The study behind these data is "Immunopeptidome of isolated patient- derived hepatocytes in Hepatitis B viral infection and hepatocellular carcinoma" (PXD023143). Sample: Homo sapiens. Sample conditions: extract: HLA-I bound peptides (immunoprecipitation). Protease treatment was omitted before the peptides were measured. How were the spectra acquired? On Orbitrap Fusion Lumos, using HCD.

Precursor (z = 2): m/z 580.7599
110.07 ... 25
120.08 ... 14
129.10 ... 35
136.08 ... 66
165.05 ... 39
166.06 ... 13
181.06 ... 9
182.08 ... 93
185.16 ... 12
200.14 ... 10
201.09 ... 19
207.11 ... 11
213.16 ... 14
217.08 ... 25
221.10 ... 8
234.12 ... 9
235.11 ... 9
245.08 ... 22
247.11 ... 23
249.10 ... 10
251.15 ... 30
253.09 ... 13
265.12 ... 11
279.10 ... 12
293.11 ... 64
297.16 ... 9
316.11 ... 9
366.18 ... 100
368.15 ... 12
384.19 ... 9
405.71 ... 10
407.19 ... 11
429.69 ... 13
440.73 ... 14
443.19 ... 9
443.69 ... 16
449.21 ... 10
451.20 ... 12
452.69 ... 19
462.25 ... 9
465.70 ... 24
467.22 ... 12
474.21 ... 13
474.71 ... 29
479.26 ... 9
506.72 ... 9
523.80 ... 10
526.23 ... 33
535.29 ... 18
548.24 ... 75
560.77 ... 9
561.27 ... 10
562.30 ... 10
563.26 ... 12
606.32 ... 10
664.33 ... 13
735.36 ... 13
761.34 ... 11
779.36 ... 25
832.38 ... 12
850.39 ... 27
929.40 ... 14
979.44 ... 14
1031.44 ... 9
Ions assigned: 182.08 y1+, 245.08 b2+, 316.11 b3+, 779.36 b7+, 850.39 b8+, 979.44 b9+, 293.11 y2-H2O+, 832.38 b8-H2O+, 217.08 a2+, 407.19 int. TYAA, 136.08 immonium Y
ID: DEAKTYAAEY
Conf.: 0.99
Competing matches: none
Calculated mass: 1159.5033 Da
Matched intensity: 29%
Backbone bonds with an ion: 5 of 9
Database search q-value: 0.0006
Neutral mass: 1159.505 Da
Stretches of unproven order: D1-E2, K4-A7